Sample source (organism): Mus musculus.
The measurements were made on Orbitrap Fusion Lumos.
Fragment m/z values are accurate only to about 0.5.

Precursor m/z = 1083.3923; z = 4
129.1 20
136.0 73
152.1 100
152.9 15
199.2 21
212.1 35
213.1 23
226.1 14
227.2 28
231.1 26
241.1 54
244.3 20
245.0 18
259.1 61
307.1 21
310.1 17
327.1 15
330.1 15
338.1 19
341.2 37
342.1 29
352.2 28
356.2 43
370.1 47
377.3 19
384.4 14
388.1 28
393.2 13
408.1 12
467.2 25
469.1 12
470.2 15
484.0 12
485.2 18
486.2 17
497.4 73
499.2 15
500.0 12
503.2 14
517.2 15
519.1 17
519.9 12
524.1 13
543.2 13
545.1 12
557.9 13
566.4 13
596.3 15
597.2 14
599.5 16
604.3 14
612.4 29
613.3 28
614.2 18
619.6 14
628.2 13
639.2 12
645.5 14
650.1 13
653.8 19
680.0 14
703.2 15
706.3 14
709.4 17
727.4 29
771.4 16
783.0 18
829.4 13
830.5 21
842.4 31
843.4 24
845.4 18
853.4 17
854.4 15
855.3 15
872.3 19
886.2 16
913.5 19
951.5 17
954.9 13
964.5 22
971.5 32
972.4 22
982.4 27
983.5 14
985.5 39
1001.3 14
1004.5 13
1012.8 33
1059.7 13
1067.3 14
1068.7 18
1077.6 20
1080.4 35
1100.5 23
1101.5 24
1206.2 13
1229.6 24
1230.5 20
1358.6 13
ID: S(+79.97)AAGS(+79.97)EKEEEPEEEEEEEEEYDEEEEEEDDDRPPK, 0.95
Mods: phosphorylation on S1 and phosphorylation on S5; Chemical formula: C167H246N40O91P2; Calculated monoisotopic mass: 4329.5327 Da; Mass error: +1.7 ppm; Explained intensity: 29%; Cleavages seen: 12 of 34; Source protein: Transcription elongation factor SPT5 (Supt5h, O55201); Organism: Mus musculus; Order not shown by the fragments: S1-A3, G4-E16, E17-E24, P34-K35
Peak assignments: Y immonium (136.0), b3-H3PO4 (212.1), y2-NH3 (227.2), y2 (244.3), b3 (310.1), y3 (341.2), y4 (497.4), y5 (612.4), b12-H3PO4++ (653.8), y11++ (680.0), y6-H2O (709.4), y6 (727.4), b14-H3PO4++ (783.0), y7 (842.4), b9-H3PO4 (951.5), y8 (971.5), y8 M+1 (972.4), b10-H3PO4 (1080.4), y9 (1100.5), y19++ (1206.2), y10 (1229.6), y10 M+1 (1230.5), y11 (1358.6)